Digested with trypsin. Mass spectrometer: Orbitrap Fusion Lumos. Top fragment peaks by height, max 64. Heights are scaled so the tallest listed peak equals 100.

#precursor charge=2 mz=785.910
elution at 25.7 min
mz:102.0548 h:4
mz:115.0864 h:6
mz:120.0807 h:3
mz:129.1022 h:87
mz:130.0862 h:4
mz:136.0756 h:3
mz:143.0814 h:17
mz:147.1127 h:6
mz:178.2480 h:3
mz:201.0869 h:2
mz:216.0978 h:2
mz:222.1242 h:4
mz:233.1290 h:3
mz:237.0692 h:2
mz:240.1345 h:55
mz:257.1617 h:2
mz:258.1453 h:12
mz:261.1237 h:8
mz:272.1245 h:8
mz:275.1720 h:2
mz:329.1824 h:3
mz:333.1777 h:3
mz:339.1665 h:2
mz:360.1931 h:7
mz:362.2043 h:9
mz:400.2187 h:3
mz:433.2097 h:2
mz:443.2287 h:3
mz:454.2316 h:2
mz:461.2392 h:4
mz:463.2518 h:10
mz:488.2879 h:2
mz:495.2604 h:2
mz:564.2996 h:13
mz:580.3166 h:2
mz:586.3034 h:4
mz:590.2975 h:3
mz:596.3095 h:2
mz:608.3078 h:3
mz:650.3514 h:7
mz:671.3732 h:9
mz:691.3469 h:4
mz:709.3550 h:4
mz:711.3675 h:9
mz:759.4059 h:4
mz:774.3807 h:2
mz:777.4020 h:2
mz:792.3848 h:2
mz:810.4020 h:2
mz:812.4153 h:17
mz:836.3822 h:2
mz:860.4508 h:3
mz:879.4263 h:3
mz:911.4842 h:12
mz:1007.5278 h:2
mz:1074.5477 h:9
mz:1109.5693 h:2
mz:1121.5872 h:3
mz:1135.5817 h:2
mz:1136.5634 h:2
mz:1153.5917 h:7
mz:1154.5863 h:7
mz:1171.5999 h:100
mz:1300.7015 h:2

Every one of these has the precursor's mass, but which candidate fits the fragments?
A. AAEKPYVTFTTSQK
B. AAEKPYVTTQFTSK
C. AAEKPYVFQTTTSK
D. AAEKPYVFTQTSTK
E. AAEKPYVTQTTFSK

It's A: AAEKPYVTFTTSQK. b and y ions matched in the spectrum: 18 for A, 13 for B, 12 for C, 14 for D and 13 for E.

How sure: secure
Labelled peaks: 147.1127 -> y1 +K; 275.1720 -> y2 +Q; 362.2043 -> y3 +S; 463.2518 -> y4 +T; 564.2996 -> y5 +T; 711.3675 -> y6 +F; 812.4153 -> y7 +T; 911.4842 -> y8 +V; 1074.5477 -> y9 +Y; 1171.5999 -> y10 +P; 586.3034 -> y10++; 650.3514 -> y11++ +K; 143.0814 -> b2 +AA; 272.1245 -> b3 +E; 400.2187 -> b4 +K; 759.4059 -> b7 +PYV; 860.4508 -> b8 +T; 1007.5278 -> b9 +F; 129.1022 -> y1-H2O; 130.0862 -> y1-NH3; 257.1617 -> y2-H2O; 258.1453 -> y2-NH3; 1153.5917 -> y10-H2O; 495.2604 -> b9-H2O++; 596.3095 -> b11-H2O++; 115.0864 -> a2; 777.4020 -> p-NH3++; 201.0869 -> internal-AE; 216.0978 -> internal-SQ; 233.1290 -> internal-PY-CO; 261.1237 -> internal-PY; 329.1824 -> internal-AEK; 360.1931 -> internal-PYV; 461.2392 -> internal-PYVT; 488.2879 -> internal-KPYV; 608.3078 -> internal-PYVTF; 709.3550 -> internal-PYVTFT; 102.0548 -> immonium E; 120.0807 -> immonium F; 136.0756 -> immonium Y; 1154.5863 -> y10-H2O M+1